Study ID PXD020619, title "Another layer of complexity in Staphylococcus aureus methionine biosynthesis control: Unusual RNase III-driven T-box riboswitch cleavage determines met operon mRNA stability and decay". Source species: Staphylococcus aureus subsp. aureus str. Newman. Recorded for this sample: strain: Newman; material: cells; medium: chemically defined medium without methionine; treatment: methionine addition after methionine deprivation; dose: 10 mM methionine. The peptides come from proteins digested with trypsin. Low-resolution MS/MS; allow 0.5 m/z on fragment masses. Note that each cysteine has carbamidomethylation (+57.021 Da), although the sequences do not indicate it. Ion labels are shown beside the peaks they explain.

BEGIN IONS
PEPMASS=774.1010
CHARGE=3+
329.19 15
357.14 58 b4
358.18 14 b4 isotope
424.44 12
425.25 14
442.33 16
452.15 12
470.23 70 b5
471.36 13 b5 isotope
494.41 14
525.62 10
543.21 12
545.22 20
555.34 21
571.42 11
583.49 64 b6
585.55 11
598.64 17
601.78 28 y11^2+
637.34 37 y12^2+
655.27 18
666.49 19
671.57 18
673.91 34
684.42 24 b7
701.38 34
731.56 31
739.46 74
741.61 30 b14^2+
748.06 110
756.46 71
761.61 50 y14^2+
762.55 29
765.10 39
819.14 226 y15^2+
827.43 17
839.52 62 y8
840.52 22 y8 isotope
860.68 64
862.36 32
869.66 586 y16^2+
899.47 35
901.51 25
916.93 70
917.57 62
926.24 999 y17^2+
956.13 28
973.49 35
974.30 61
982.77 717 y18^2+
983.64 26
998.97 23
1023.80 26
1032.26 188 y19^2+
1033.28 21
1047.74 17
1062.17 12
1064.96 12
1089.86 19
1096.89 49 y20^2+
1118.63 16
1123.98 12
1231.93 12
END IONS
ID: GAEVILTDTFALNK(+8.01)PAQGLFAK(+8.01) (confidence 0.99)
Modifications: a heavy SILAC label on K14 and a heavy SILAC label on K22
Formula: C94[13C]12H170N22[15N]4O31
Error: +0.1 ppm
Matched intensity: 72%
Bonds covered: 10 of 21
Source protein: Acetyltransferase, GNAT family protein (NWMN_1331, A0A0H3KGF0)
Precursor neutral mass: 2319.281 Da
Order taken from the database: G1-A2, T9-F10, L12-K14, P15-K22